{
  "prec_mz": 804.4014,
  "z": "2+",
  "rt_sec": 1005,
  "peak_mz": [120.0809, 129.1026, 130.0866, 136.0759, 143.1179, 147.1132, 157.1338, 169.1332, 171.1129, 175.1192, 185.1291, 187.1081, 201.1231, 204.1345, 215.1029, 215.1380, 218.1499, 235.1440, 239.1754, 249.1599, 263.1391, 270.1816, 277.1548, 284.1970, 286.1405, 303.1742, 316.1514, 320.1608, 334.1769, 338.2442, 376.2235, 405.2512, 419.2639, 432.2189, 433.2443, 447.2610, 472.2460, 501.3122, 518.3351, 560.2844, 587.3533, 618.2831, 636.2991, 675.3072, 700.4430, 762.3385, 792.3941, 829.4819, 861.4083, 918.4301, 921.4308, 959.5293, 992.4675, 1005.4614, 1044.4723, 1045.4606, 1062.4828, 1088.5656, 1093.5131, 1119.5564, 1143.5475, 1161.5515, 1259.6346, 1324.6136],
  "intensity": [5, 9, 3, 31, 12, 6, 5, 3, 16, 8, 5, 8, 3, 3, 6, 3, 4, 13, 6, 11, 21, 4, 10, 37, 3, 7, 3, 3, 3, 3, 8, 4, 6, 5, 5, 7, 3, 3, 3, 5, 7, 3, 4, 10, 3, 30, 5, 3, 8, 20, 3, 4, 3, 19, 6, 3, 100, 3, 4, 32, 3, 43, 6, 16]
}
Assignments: 175.12 y(1) | 303.17 y(3) | 432.22 y(4) | 618.28 y(6) | 675.31 y(7) | 762.34 y(8) | 861.41 y(9) | 918.43 y(10) | 1005.46 y(11) | 1062.48 y(12) | 1161.55 y(13) | 1324.61 y(14) | 171.11 b(2) | 284.20 b(3) | 447.26 b(4) | 1044.47 y(12)-18 | 1045.46 y(12)-17 | 1143.55 y(13)-18 | 143.12 a(2) | 419.26 a(4) | 187.11 int. VS | 235.14 int. YV-28 | 249.16 int. LY-28 | 263.14 int. YV | 277.15 int. LY | 320.16 int. YVG | 376.22 int. LYV | 433.24 int. LYVG | 136.08 Y immonium
Assignment: GILYVGSGVSGGEEGAR
Confidence: low
Close rivals: GLLYVGSGVSGGEEGAR [low]
The sequence fits with Ile and with Leu.
Measured neutral mass: 1606.788 Da

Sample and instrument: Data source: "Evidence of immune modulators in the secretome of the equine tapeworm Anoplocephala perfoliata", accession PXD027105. Protease for the digest: trypsin. Which instrument? Q Exactive HF.